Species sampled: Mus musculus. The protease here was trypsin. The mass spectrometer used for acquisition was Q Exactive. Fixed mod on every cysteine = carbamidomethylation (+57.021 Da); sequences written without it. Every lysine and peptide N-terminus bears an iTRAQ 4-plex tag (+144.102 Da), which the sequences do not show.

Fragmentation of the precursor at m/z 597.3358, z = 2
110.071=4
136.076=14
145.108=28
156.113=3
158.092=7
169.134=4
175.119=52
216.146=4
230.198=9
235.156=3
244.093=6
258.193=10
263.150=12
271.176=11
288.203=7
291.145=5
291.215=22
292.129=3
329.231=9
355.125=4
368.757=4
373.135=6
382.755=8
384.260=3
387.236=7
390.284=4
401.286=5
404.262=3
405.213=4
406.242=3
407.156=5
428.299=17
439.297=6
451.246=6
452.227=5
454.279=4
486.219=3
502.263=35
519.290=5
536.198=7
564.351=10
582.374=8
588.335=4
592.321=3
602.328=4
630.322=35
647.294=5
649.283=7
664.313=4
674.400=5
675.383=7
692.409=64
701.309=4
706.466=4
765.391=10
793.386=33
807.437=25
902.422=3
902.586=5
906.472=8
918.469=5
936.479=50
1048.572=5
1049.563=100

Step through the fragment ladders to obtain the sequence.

The precursor sits at m/z 597.3358 with charge 2+, so the neutral mass is 1192.657 Da.

y series, reading in from the C-terminus, initial value water plus a proton (19.018):
y1 175.119: +156.101 = R
y2 288.203: +113.084 = L/I
y3 401.286: +113.083 = L/I
y4 564.351: +163.065 = Y
y5 692.409: +128.058 = Q
y6 807.437: +115.028 = D
y7 936.479: +129.042 = E
Gap from the last y ion to MH+: 257.19 = L/I with the terminal +144.10

b series, reading in from the N-terminus, initial value a proton (1.007):
b1 258.193: +257.186 = L/I with the terminal +144.10
b2 387.236: +129.043 = E
b3 502.263: +115.027 = D
b4 630.322: +128.059 = Q
b5 793.386: +163.064 = Y
b6 906.472: +113.086 = L/I
Going from the last b ion to the whole peptide (MH+ minus water): 269.18 = perhaps L/I + R (order unknown)

The peptide comes out as LEDQYIIR, calculated mass 1192.657 Da. The steps do not tell L from I, so the letters chosen there are not shown by the ladders.

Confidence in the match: very high, 99%
Assignments:
- Imm-Y, 136.076
- cleaved tag, 145.108
- y1-NH3, 158.092
- y1, 175.119
- a1, 230.198
- int. DQ, 244.093
- b1, 258.193
- y2-NH3, 271.176
- y2, 288.203
- int. QY, 292.129
- int. EDQ-H2O, 355.125
- int. EDQ, 373.135
- y3-NH3, 384.260
- b2, 387.236
- y3, 401.286
- int. QYI, 405.213
- int. DQY, 407.156
- b3, 502.263
- int. EDQY, 536.198
- y4, 564.351
- precursor-H2O^2+, 588.335
- a4, 602.328
- b4, 630.322
- y5-NH3, 675.383
- y5, 692.409
- a5, 765.391
- b5, 793.386
- y6, 807.437
- b6, 906.472
- y7-H2O, 918.469
- y7, 936.479